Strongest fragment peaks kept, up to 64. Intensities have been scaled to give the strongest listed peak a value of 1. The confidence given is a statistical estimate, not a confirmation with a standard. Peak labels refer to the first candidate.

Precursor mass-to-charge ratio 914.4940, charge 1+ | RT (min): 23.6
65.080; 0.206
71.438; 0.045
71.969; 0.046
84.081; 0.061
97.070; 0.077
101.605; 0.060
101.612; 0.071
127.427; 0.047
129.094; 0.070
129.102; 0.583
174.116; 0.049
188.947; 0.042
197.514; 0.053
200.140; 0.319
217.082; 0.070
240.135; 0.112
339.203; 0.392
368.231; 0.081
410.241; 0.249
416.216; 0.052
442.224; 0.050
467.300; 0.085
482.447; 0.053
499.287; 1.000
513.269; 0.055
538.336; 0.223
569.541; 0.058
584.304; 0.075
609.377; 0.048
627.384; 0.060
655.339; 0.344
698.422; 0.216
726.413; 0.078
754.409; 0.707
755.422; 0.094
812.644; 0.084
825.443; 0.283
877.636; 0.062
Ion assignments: 84.081: imm. K-17, 200.140: int(AK), 217.082: b_2, 240.135: int(PAA), 339.203: int(PAAV), 368.231: int(AKPA), 410.241: int(PAAVA), 416.216: b_4, 499.287: y_6, 513.269: b_5, 584.304: b_6, 627.384: y_7, 655.339: b_7, 698.422: y_8, 726.413: a_8, 754.409: b_8, 825.443: b_9
Likeliest peptide: SEAKPAAVAA
Certainty: near certain
Other candidates: none
Modified residues: none
Chemical formula: C39H67N11O14
Explained intensity: 66%
Protein match: Talin-1 (TLN1, Q9Y490)
Position in protein: 1898-1907

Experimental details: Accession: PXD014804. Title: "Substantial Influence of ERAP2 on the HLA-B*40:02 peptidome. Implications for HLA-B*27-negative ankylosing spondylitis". Species: Homo sapiens. Experimental condition: strain: HMy2.C1R transfected with HLA-B*40:02; material: B lymphoblastoid cells; extract: HLA class I-bound peptides (W6/32 immunoaffinity, acid elution). The peptides were measured without protease digestion. Acquisition details: instrument Q Exactive, fragmentation HCD.